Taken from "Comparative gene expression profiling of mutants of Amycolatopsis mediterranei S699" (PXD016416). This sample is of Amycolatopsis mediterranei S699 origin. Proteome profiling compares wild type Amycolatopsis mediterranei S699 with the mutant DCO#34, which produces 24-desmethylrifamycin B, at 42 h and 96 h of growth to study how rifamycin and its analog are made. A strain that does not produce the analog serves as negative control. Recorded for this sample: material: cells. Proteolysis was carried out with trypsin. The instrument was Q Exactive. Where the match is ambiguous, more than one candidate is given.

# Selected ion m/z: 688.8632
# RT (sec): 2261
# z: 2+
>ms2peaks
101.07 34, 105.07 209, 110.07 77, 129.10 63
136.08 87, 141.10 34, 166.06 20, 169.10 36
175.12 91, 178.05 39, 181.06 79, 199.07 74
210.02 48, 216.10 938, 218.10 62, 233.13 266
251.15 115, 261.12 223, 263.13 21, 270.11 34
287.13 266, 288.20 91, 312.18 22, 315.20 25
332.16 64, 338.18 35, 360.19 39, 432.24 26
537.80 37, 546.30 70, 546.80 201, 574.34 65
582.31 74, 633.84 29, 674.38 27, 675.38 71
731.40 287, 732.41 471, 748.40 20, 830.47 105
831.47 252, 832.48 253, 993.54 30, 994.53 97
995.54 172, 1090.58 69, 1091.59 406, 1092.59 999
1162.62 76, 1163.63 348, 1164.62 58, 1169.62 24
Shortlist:
1) SQAPYVGTGVELR (confidence 99%)
Elemental formula: C60H97N17O20
Calculated mass: 1375.7096 Da
Precursor mass error: +1.6 ppm
Measured neutral mass: 1375.712 Da
Ions assigned:
- b2, 216.10
- y7, 731.40
- b3, 287.13
- y8, 830.47
- y2, 288.20
- y1, 175.12
- immonium Y, 136.08
- b2-NH3, 199.07
- y10, 1090.58
- APY internal, 332.16
- PYV internal, 360.19
- immonium Q, 101.07
- b3-NH3, 270.11
- y9, 993.54
- y6, 674.38